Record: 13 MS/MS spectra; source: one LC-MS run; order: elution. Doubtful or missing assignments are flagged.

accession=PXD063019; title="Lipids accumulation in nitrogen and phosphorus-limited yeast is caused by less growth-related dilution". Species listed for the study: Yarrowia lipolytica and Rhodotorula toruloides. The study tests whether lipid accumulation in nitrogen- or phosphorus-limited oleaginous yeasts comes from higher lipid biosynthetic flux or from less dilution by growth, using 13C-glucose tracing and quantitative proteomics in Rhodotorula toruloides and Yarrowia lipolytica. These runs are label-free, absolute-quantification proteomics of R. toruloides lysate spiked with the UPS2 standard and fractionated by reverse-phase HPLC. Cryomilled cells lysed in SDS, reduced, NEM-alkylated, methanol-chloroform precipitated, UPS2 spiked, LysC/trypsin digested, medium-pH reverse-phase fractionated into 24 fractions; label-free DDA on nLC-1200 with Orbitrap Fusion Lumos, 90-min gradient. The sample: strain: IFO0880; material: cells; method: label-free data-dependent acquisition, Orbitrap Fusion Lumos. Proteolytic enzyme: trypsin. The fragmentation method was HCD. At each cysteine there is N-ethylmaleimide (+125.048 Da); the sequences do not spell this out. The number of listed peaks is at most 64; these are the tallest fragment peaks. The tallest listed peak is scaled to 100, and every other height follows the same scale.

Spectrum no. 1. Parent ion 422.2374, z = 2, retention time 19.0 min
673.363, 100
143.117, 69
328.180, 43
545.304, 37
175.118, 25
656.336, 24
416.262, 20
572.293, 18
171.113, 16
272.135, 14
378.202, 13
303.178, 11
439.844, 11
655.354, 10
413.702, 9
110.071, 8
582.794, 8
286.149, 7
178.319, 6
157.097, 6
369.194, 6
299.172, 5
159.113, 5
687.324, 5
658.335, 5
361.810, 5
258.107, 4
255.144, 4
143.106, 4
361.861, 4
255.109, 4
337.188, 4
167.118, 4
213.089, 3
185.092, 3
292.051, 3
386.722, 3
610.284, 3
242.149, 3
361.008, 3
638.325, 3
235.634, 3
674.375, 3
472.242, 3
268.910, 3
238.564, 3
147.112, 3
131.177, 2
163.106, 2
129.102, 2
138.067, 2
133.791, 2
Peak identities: 673.363 y5, 143.117 a2, 328.180 y5-H2O 2+, 545.304 y4, 175.118 y1, 656.336 y5-NH3, 416.262 y3, 171.113 b2, 303.178 y2, 655.354 y5-H2O, 286.149 y2-NH3, 299.172 b3, 258.107 int. QE, 337.188 y5 2+, 386.722 y6 2+, 242.149 int. LQ
Best candidate: AVQELQR
Confidence in the match: very likely
Not ruled out: -
Elemental formula: C35H62N12O12; Intensity explained: 67%; Cleavages seen: 6 of 6

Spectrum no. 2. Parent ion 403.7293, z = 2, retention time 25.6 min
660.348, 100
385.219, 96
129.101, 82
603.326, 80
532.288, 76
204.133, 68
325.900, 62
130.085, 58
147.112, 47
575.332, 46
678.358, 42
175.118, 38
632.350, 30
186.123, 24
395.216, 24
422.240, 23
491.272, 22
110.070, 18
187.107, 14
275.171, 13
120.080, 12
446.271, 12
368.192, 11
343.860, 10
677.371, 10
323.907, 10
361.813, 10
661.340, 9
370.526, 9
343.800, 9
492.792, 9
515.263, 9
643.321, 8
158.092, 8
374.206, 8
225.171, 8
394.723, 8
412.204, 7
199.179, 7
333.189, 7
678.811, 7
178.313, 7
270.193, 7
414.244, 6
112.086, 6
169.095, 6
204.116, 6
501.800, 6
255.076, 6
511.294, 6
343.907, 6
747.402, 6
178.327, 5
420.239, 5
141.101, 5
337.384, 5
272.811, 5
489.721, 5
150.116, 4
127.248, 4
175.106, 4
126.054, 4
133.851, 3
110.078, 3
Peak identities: 660.348 b6, 385.219 b3, 129.101 y1-H2O, 603.326 b5, 532.288 b4, 204.133 y2, 130.085 y1-NH3, 147.112 y1, 575.332 a5, 632.350 a6, 186.123 y2-H2O, 395.216 precursor-NH3 2+, 422.240 y4, 187.107 y2-NH3, 275.171 y3, 120.080 imm. F, 368.192 b3-NH3, 515.263 b4-NH3, 643.321 b6-NH3, 394.723 precursor-H2O 2+, 270.193 b2, 112.086 imm. R-NH3
Best candidate: RLDFAGK
Confidence in the match: likely
Not ruled out: -

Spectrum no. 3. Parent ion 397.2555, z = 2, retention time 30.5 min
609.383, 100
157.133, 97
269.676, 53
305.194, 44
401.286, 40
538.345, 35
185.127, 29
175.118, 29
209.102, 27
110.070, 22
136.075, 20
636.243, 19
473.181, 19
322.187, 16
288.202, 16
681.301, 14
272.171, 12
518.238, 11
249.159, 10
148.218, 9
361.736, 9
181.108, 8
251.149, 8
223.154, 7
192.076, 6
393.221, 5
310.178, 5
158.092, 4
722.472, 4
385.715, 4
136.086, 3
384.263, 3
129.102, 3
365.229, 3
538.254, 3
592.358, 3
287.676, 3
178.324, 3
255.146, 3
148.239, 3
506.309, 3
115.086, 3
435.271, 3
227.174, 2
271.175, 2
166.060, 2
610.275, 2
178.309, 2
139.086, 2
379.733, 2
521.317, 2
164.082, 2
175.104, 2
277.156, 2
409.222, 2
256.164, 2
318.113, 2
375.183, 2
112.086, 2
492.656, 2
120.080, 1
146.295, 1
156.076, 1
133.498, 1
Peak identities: 609.383 y5, 157.133 a2, 269.676 y4 2+, 305.194 y5 2+, 401.286 y3, 538.345 y4, 185.127 b2, 175.118 y1, 209.102 int. AH, 110.070 imm. H, 322.187 int. LAH, 288.202 y2, 361.736 y6 2+, 181.108 int. AH-CO, 251.149 int. HL, 223.154 int. HL-CO, 393.221 b4, 158.092 y1-NH3, 722.472 y6, 384.263 y3-NH3, 365.229 a4, 592.358 y5-NH3, 506.309 b5, 435.271 int. LAHL, 227.174 int. LI, 271.175 y2-NH3, 521.317 y4-NH3, 256.164 b3, 112.086 imm. R-NH3
Best candidate: ALAHLIR
Confidence in the match: toss-up
Not ruled out: AIAHILR (long shot)
I/L variants: identical fragment masses.

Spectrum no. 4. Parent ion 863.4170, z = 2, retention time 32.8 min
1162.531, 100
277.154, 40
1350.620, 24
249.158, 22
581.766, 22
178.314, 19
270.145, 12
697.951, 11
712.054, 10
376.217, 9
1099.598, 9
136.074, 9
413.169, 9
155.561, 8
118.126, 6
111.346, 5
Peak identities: 1162.531 y12, 277.154 b2, 1350.620 y14, 249.158 a2, 581.766 y12 2+, 376.217 b3, 136.074 imm. Y
Best candidate: IYVSTPTSGSSNAQDAK
Confidence in the match: toss-up
Not ruled out: -

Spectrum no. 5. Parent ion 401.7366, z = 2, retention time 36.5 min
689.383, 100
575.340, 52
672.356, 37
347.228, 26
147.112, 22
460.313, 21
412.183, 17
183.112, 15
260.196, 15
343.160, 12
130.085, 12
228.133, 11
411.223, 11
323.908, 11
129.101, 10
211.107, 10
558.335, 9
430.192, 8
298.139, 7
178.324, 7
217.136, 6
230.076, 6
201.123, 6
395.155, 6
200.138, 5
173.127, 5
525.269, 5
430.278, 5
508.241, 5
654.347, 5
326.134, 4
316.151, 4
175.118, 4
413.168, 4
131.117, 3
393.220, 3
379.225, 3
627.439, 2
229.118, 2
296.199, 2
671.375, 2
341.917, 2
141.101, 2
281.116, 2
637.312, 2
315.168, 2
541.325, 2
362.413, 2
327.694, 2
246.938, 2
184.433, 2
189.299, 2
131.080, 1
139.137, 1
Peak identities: 689.383 y6, 575.340 y5, 672.356 y6-NH3, 347.228 y3, 147.112 y1, 460.313 y4, 183.112 int. LS-H2O, 260.196 y2, 343.160 b3, 130.085 y1-NH3, 228.133 b2, 129.101 y1-H2O, 211.107 b2-NH3, 430.192 int. NDLS, 298.139 int. DLS-H2O, 230.076 int. ND, 201.123 int. LS, 200.138 a2, 173.127 int. LS-CO, 525.269 b5-H2O, 326.134 b3-NH3, 316.151 int. DLS, 393.220 precursor-NH3 2+, 229.118 int. DL, 671.375 y6-H2O, 315.168 a3
Best candidate: LNDLSIK
Confidence in the match: near certain
Not ruled out: -
Elemental formula: C35H63N9O12; Intensity explained: 77%; Cleavages seen: 6 of 6

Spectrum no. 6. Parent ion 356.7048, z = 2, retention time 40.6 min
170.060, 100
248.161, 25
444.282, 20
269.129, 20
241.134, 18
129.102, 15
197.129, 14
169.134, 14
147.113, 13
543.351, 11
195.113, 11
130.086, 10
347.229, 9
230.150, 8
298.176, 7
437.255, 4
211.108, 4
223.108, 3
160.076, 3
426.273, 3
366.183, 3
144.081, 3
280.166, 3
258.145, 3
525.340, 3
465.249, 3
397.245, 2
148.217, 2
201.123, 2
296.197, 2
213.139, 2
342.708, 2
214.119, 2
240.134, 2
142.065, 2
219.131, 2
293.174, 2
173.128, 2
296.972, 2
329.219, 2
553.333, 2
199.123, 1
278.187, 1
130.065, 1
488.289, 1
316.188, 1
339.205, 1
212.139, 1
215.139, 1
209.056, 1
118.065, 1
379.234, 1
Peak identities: nothing assigned
Best candidate: no reliable match

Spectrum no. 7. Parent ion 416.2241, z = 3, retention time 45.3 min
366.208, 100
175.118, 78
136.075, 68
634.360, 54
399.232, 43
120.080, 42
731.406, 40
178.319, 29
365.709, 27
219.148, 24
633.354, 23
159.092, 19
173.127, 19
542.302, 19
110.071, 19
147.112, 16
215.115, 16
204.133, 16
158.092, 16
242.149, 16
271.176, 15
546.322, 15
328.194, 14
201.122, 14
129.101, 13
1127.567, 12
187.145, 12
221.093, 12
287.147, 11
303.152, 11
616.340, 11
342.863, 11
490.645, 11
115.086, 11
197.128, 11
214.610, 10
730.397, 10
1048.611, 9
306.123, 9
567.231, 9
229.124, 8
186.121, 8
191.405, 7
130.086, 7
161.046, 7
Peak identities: nothing assigned
Best candidate: no confident match

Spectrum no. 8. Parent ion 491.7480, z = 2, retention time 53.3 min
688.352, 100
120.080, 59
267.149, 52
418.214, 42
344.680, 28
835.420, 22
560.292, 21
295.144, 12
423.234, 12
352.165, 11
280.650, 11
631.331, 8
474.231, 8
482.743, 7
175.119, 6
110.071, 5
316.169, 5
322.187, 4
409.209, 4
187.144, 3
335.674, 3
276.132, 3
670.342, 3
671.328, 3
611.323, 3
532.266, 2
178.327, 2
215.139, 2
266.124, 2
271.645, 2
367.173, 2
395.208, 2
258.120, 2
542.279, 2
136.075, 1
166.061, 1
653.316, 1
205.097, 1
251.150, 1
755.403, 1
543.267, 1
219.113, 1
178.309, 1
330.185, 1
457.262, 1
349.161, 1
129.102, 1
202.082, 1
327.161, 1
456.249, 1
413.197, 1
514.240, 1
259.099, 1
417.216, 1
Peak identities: nothing assigned
Best candidate: unknown

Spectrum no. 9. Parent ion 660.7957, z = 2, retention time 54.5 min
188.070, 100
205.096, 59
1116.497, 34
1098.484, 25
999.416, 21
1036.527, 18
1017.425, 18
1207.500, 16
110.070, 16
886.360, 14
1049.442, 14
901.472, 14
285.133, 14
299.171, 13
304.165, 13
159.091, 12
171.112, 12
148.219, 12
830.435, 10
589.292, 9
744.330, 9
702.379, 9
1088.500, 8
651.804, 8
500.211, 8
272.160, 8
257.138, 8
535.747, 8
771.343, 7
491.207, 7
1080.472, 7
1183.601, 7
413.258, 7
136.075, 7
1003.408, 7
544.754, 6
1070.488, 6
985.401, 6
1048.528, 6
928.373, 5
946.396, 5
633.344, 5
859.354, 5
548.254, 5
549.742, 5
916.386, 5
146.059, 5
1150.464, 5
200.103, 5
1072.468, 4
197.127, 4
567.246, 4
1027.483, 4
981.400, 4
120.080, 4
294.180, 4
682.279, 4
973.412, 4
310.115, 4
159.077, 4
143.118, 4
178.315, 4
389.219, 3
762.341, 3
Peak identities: nothing assigned
Best candidate: none found

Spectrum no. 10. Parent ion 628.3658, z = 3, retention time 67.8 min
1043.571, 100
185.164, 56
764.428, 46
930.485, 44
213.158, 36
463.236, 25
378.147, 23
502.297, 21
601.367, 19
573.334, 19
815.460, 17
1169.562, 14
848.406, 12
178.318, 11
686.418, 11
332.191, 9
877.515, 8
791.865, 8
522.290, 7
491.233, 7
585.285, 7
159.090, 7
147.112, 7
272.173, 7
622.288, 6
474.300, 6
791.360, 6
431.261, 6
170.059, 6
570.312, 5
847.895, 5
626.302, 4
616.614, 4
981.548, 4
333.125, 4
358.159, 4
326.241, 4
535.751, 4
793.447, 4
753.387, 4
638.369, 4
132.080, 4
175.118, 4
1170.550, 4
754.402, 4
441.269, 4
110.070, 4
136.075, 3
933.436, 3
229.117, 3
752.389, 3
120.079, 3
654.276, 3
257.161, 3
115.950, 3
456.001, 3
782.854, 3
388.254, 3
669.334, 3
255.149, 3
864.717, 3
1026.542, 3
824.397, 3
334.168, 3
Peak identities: nothing assigned
Best candidate: unknown

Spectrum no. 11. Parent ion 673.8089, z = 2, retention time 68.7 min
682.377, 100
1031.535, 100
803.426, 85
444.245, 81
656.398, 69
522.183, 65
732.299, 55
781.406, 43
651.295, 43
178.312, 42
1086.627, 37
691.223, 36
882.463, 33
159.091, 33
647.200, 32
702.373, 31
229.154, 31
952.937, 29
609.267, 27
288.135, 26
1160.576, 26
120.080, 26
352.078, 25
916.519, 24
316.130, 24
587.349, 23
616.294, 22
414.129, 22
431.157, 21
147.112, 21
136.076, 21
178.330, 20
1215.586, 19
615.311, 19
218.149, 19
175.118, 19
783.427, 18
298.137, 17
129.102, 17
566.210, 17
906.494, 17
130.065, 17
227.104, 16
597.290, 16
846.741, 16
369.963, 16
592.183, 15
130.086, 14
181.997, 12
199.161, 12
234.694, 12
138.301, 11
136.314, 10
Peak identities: nothing assigned
Best candidate: not identified
Seems to contain ions of: WEDITDAVELR (2+), giving 175.118 y1, 316.130 b2, 431.157 b3, 587.349 y5, 803.426 y7, 1031.535 y9, 1160.576 y10

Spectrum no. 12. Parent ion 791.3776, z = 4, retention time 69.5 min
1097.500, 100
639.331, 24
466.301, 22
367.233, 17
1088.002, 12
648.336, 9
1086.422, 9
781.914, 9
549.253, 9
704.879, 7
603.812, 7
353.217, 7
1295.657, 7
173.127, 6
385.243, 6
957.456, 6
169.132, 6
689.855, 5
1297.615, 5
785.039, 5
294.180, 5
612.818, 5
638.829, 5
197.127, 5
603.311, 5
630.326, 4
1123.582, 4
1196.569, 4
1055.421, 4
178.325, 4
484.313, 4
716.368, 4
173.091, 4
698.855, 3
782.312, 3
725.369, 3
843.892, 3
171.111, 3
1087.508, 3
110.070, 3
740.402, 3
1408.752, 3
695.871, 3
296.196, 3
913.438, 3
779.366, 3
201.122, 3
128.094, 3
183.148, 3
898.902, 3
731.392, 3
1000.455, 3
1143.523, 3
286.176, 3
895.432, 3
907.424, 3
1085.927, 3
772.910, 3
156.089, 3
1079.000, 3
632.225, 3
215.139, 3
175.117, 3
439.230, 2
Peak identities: nothing assigned
Best candidate: unidentified

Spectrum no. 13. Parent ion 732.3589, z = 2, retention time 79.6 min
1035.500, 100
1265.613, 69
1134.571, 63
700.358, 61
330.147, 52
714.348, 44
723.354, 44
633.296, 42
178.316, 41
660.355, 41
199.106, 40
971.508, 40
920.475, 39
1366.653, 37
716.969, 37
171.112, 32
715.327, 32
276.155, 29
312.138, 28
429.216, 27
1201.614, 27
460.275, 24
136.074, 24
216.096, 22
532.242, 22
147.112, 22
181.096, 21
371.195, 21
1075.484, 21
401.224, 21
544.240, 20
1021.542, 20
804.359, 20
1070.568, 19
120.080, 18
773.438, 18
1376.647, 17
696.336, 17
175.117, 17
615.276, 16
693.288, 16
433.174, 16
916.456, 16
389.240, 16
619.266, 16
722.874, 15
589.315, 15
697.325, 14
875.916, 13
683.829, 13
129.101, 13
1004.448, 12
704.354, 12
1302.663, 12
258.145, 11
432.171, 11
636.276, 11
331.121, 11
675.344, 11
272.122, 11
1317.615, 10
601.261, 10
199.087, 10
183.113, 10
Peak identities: nothing assigned
Best candidate: not identified